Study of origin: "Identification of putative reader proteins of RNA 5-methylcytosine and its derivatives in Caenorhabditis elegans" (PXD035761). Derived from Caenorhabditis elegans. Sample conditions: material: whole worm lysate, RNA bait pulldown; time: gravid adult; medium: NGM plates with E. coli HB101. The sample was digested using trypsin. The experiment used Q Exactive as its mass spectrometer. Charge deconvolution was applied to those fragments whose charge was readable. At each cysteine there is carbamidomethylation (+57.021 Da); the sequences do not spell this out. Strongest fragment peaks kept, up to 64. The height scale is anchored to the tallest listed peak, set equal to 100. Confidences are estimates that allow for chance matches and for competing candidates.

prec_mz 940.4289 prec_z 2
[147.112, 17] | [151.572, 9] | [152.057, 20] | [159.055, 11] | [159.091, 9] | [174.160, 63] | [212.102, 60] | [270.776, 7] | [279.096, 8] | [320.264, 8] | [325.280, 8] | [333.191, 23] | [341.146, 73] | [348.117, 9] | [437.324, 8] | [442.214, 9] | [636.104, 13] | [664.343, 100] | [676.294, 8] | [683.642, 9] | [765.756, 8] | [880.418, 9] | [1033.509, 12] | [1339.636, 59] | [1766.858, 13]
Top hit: (+42.01)-SAPNEPQSFTDPAYWK, 0.90
Mods: acetylation on the N-terminus
Molecular formula: C86H118N20O28
Monoisotopic mass: 1878.8424 Da
Precursor mass error: +0.4 ppm
Intensity explained: 52%
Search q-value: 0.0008
From protein: Methyltransferase domain-containing protein (metl-13, Q17539)
Residues: 2-17
Organism: Caenorhabditis elegans
Observed mass: 1878.843 Da
Order not fixed by the main ion series: S1-E5, P6-F9, T10-D11, P12-Y14
Matched peaks: 147.112 y1, 333.191 y2, 664.343 y5, 880.418 y7, 1339.636 y11, 341.146 int. PNE, 676.294 int. PQSFTD, 159.091 immonium W